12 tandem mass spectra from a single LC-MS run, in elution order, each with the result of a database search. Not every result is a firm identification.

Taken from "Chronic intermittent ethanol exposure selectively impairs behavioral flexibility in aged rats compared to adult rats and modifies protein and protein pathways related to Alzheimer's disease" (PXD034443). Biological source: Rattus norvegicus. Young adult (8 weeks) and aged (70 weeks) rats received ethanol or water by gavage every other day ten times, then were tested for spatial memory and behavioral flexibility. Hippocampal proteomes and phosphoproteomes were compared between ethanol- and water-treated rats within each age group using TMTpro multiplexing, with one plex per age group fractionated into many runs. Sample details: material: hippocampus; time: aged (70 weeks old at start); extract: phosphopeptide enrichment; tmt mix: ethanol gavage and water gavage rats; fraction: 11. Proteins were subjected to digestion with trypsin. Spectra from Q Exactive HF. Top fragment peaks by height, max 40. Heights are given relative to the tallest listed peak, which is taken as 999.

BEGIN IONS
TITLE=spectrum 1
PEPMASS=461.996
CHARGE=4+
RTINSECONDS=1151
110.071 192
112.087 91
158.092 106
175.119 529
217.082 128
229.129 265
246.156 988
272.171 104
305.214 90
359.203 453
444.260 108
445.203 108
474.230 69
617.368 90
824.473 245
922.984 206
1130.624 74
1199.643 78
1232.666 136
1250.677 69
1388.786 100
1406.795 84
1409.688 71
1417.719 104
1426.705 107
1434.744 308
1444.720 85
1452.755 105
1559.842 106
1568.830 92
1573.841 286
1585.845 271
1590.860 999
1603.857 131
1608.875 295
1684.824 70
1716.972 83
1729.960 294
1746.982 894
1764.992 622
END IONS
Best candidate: (+304.21)-S(+79.97)RSSHK(+304.21)DSPR (45%); or (+304.21)-SRS(+79.97)SHK(+304.21)DSPR (45%); or (+304.21)-SRSS(+79.97)HK(+304.21)DSPR (10%)
Fragment annotation, assuming the first:
* 175.119 = y1+
* 272.171 = y2+
* 359.203 = y3+
* 474.230 = y4+
* 1130.624 = y7+
* 158.092 = y1-NH3+
* 1199.643 = y8-H2O+
* 617.368 = b3-H3PO4+
* 1388.786 = b7-H3PO4+
* 922.984 = parent++
* 110.071 = immonium H
* 112.087 = immonium R-NH3
* 305.214 = tag ion

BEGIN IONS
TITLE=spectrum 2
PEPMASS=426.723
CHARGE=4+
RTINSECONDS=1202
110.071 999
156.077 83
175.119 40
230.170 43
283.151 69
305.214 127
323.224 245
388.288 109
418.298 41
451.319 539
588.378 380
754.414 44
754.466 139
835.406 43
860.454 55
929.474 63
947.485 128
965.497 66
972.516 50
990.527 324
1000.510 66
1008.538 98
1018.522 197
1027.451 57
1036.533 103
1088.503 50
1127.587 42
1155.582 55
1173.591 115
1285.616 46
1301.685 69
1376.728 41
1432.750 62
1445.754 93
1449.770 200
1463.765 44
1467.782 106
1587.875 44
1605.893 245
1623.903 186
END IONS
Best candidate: (+304.21)-RGS(+79.97)GSESAHK(+304.21) (40%); or (+304.21)-RGSGS(+79.97)ESAHK(+304.21) (40%); or (+304.21)-RGSGSES(+79.97)AHK(+304.21) (10%)
Protein: Regulator of G-protein signaling 7-binding protein (Rgs7bp, Q5FVH8)
Location: 36-45
Fragment annotation, assuming the first:
* 451.319 = y1+
* 588.378 = y2+
* 860.454 = b6-H3PO4+
* 947.485 = b7-H3PO4+
* 1027.451 = b7-H2O+
* 1018.522 = b8-H3PO4+
* 1155.582 = b9-H3PO4+
* 110.071 = immonium H
* 305.214 = tag ion

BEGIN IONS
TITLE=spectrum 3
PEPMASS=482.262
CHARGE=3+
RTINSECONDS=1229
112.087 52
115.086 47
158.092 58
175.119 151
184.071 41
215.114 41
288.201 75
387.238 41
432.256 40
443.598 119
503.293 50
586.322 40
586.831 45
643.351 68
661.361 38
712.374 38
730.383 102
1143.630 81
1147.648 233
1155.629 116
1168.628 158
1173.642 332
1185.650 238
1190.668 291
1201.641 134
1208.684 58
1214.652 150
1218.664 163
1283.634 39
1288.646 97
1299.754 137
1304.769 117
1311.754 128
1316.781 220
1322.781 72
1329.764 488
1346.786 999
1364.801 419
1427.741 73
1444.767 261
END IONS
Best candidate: (+304.21)-RRSS(+79.97)AASLGR (45%); or (+304.21)-RRS(+79.97)SAASLGR (45%)
Protein: Arf-GAP with GTPase, ANK repeat and PH domain-containing protein 2 (Agap2, Q8CGU4)
Location: 1169-1178
Fragment annotation, assuming the first:
* 175.119 = y1+
* 432.256 = y4+
* 503.293 = y5+
* 158.092 = y1-NH3+
* 215.114 = y2-NH3+
* 643.351 = y7-H3PO4+
* 730.383 = y8-H3PO4+
* 387.238 = b4-H3PO4++
* 1444.767 = parent+
* 112.087 = immonium R-NH3

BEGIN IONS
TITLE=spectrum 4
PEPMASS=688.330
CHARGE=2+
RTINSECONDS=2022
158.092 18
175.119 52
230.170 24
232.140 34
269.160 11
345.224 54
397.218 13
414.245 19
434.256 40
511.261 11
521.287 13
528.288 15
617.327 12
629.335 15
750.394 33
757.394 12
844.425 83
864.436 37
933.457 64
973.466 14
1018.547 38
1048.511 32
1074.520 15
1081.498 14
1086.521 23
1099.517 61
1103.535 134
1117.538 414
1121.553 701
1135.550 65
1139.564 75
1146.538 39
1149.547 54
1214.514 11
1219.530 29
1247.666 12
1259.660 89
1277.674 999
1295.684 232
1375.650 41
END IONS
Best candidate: (+304.21)-ESQTNS(+79.97)LGR (90%)
Modifications: a TMTpro tag on the N-terminus and phosphorylation on S6
Bonds covered: 7 of 8
Protein: Rho guanine nucleotide exchange factor 25 (Arhgef25, Q6P720)
Location: 490-498
Fragment annotation:
* 175.119 = y1+
* 232.140 = y2+
* 345.224 = y3+
* 434.256 = b1+
* 521.287 = b2+
* 750.394 = b4+
* 864.436 = b5+
* 158.092 = y1-NH3+
* 414.245 = y4-H3PO4+
* 528.288 = y5-H3PO4+
* 629.335 = y6-H3PO4+
* 757.394 = y7-H3PO4+
* 844.425 = y8-H3PO4+
* 933.457 = b6-H3PO4+
* 1375.650 = parent+

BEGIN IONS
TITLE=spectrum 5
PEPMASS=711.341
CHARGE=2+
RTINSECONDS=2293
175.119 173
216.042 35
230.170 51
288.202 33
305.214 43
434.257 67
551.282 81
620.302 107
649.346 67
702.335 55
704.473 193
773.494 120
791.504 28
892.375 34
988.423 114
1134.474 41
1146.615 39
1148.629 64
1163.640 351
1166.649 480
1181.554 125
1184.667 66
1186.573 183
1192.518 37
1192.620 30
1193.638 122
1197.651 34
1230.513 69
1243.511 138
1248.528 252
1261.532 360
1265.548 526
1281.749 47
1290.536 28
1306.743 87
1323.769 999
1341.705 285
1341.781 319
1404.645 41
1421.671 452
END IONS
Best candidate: (+304.21)-ESQY(+79.97)QNLR (90%)
Modifications: a TMTpro tag on the N-terminus and phosphorylation on Y4
Bonds covered: 5 of 7
Protein: IQ motif and Sec7 domain ArfGEF 2 (Iqsec2, A0A8I6GKX8)
Location: 86-93
Fragment annotation:
* 175.119 = y1+
* 288.202 = y2+
* 988.423 = y7+
* 434.257 = b1+
* 649.346 = b3+
* 892.375 = b4+
* 1134.474 = b6+
* 702.335 = parent-H2O++
* 1421.671 = parent+
* 216.042 = immonium Y(ph)
* 305.214 = tag ion

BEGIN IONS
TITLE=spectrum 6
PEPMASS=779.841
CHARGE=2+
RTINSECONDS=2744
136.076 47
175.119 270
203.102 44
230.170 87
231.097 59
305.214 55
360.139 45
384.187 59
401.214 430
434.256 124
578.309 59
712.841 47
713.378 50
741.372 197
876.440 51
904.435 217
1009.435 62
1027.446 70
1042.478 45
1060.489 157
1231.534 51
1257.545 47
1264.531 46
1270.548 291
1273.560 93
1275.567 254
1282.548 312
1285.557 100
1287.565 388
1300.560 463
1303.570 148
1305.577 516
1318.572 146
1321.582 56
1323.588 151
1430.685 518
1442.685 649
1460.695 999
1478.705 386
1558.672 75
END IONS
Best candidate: (+304.21)-ESGYYSS(+79.97)PER (90%); or (+304.21)-ESGYYS(+79.97)SPER (10%)
Modifications: a TMTpro tag on the N-terminus and phosphorylation on S7
Bonds covered: 6 of 9
Protein: non-specific serine/threonine protein kinase (Nuak1, D3ZQN8)
Location: 475-484
Fragment annotation, assuming the first:
* 175.119 = y1+
* 401.214 = y3+
* 434.256 = b1+
* 578.309 = b3+
* 741.372 = b4+
* 904.435 = b5+
* 384.187 = y3-NH3+
* 1027.446 = y9-H3PO4+
* 1060.489 = b7-H3PO4+
* 713.378 = a4+
* 876.440 = a5+
* 1558.672 = parent+
* 136.076 = immonium Y
* 305.214 = tag ion

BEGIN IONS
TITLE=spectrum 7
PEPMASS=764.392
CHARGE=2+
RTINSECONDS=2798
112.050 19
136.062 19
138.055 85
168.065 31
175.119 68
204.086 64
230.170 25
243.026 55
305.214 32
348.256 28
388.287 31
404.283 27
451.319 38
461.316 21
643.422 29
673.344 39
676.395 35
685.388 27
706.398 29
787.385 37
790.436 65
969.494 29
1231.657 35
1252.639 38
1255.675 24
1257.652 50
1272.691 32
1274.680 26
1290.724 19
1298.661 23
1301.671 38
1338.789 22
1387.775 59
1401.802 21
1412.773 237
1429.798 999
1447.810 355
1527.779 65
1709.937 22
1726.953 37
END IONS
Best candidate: (+304.21)-RLS(+79.97)NPC(+57.02)IQR (90%)
Modifications: a TMTpro tag on the N-terminus, phosphorylation on S3 and carbamidomethylation on C6
Bonds covered: 4 of 8
Protein: Pleckstrin homology domain containing A1 (Plekha1, A0A8I5ZUX8)
Location: 338-346
Fragment annotation:
* 175.119 = y1+
* 673.344 = y5+
* 787.385 = y6+
* 461.316 = b1+
* 969.494 = y8-H3PO4+
* 643.422 = b3-H3PO4+
* 1255.675 = b8-H3PO4+
* 1527.779 = parent+
* 305.214 = tag ion

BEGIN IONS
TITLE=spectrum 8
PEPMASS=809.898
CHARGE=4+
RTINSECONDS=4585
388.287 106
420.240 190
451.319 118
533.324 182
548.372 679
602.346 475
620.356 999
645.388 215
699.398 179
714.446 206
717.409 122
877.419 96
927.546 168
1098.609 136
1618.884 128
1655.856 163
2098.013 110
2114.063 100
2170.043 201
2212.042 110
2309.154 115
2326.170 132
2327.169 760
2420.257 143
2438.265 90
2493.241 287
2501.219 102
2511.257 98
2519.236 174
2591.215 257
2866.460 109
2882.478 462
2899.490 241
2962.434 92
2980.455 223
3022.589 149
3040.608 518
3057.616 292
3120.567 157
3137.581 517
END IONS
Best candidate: (+304.21)-DLSPPLNGSTVSC(+57.02)S(+79.97)PDRRTPS(+79.97)PK(+304.21) (45%); or (+304.21)-DLSPPLNGSTVSC(+57.02)SPDRRT(+79.97)PS(+79.97)PK(+304.21) (30%); or (+304.21)-DLSPPLNGSTVS(+79.97)C(+57.02)SPDRRTPS(+79.97)PK(+304.21) (15%)
Fragment annotation, assuming the first:
* 451.319 = y1+
* 548.372 = y2+
* 420.240 = b1+
* 533.324 = b2+
* 620.356 = b3+
* 717.409 = b4+
* 927.546 = b6+
* 1098.609 = b8+
* 714.446 = y4-H3PO4+
* 877.419 = y12-H3PO4++
* 2098.013 = y16-H3PO4+
* 2212.042 = y17-H3PO4+
* 2519.236 = y20-H3PO4+
* 602.346 = b3-H2O+
* 699.398 = b4-H2O+
* 2327.169 = b19-H3PO4+
* 2591.215 = b21-H3PO4+

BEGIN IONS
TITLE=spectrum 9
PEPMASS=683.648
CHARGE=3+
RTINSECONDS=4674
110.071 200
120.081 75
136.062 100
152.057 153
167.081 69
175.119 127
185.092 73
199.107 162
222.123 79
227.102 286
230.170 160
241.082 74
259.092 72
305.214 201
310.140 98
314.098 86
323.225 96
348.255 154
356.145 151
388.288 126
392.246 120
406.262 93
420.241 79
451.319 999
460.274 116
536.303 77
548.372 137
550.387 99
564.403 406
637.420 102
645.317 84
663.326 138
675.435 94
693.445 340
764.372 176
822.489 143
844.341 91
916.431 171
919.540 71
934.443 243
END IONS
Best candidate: (+304.21)-SSS(+79.97)DTST(+79.97)PEELK(+304.21) (40%); or (+304.21)-SS(+79.97)SDTST(+79.97)PEELK(+304.21) (25%); or (+304.21)-SSS(+79.97)DTS(+79.97)TPEELK(+304.21) (15%); or (+304.21)-SS(+79.97)SDTS(+79.97)TPEELK(+304.21) (10%)
Fragment annotation, assuming the first:
* 451.319 = y1+
* 564.403 = y2+
* 693.445 = y3+
* 822.489 = y4+
* 919.540 = y5+
* 460.274 = y5++
* 392.246 = b1+
* 675.435 = y3-H2O+
* 663.326 = b4-H3PO4+
* 764.372 = b5-H3PO4+
* 844.341 = b5-H2O+
* 199.107 = internal PE-CO
* 227.102 = internal PE
* 241.082 = internal EE-H2O
* 259.092 = internal EE
* 356.145 = internal PEE
* 305.214 = tag ion

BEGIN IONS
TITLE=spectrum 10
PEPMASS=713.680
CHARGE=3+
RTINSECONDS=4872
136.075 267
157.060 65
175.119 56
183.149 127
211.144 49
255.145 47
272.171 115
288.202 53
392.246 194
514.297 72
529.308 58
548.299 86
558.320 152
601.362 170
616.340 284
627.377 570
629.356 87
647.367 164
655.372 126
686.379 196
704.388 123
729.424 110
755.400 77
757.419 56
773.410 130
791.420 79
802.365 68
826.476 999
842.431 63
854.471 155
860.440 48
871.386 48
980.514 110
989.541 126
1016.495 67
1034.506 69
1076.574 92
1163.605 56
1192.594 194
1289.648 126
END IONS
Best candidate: (+304.21)-SSS(+79.97)VGSSSSYPISSAVPR (55%); or (+304.21)-SS(+79.97)SVGSSSSYPISSAVPR (40%)
Protein: Plectin (Plec, P30427)
Location: 4387-4404
Fragment annotation, assuming the first:
* 175.119 = y1+
* 272.171 = y2+
* 529.308 = y5+
* 616.340 = y6+
* 729.424 = y7+
* 826.476 = y8+
* 989.541 = y9+
* 1076.574 = y10+
* 1163.605 = y11+
* 392.246 = b1+
* 802.365 = b5+
* 255.145 = y2-NH3+
* 548.299 = b3-H3PO4+
* 647.367 = b4-H3PO4+
* 704.388 = b5-H3PO4+
* 791.420 = b6-H3PO4+
* 871.386 = b6-H2O+
* 183.149 = internal PI-CO
* 211.144 = internal PI
* 136.075 = immonium Y

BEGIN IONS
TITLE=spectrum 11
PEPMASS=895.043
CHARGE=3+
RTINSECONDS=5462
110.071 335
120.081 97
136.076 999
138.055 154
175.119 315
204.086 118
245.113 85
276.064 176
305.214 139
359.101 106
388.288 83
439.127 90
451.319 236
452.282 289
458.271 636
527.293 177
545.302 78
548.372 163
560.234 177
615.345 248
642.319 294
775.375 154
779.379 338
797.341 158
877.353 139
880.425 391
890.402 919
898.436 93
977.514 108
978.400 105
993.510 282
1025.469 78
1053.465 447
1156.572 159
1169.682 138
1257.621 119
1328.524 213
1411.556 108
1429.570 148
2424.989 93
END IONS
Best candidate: (+304.21)-FYC(+57.02)DYC(+57.02)DTYLTHDS(+79.97)PSVR (99%)
Modifications: a TMTpro tag on the N-terminus, carbamidomethylation on C3, carbamidomethylation on C6 and phosphorylation on S14
Bonds covered: 11 of 17
Protein: U1 small nuclear ribonucleoprotein C (Snrpc, D3ZCL3)
Location: 4-21
Fragment annotation:
* 175.119 = y1+
* 458.271 = y4+
* 877.353 = y7+
* 978.400 = y8+
* 452.282 = b1+
* 615.345 = b2+
* 775.375 = b3+
* 890.402 = b4+
* 1053.465 = b5+
* 1328.524 = b7+
* 1429.570 = b8+
* 527.293 = y5-H3PO4+
* 642.319 = y6-H3PO4+
* 779.379 = y7-H3PO4+
* 880.425 = y8-H3PO4+
* 993.510 = y9-H3PO4+
* 1156.572 = y10-H3PO4+
* 1257.621 = y11-H3PO4+
* 1411.556 = b8-H2O+
* 1025.469 = a5+
* 276.064 = internal C(+57.02)D
* 439.127 = internal YC(+57.02)D
* 110.071 = immonium H
* 120.081 = immonium F
* 136.076 = immonium Y
* 305.214 = tag ion

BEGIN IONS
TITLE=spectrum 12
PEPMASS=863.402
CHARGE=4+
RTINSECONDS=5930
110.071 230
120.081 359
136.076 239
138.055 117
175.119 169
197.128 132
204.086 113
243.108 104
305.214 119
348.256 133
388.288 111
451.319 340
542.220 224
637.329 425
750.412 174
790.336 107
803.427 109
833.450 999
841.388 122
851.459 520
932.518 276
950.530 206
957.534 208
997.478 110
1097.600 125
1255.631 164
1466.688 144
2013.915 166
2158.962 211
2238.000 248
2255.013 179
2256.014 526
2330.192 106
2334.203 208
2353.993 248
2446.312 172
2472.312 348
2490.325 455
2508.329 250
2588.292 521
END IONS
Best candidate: (+304.21)-AC(+57.02)TLTVFPPEENPGS(+79.97)PSRESPLSAPSDHS (75%); or (+304.21)-AC(+57.02)TLTVFPPEENPGSPSRESPLS(+79.97)APSDHS (5%); or (+304.21)-AC(+57.02)TLTVFPPEENPGSPSRES(+79.97)PLSAPSDHS (5%)
Protein: Kelch-like 9 (Drosophila) (Klhl9, B5DEL5)
Location: 589-617
Fragment annotation, assuming the first:
* 243.108 = y2+
* 542.220 = y5+
* 1466.688 = y14+
* 2353.993 = y22+
* 637.329 = b3+
* 750.412 = b4+
* 851.459 = b5+
* 950.530 = b6+
* 1097.600 = b7+
* 2158.962 = y21-H3PO4+
* 2256.014 = y22-H3PO4+
* 833.450 = b5-H2O+
* 932.518 = b6-H2O+
* 348.256 = a1+
* 110.071 = immonium H
* 120.081 = immonium F
* 305.214 = tag ion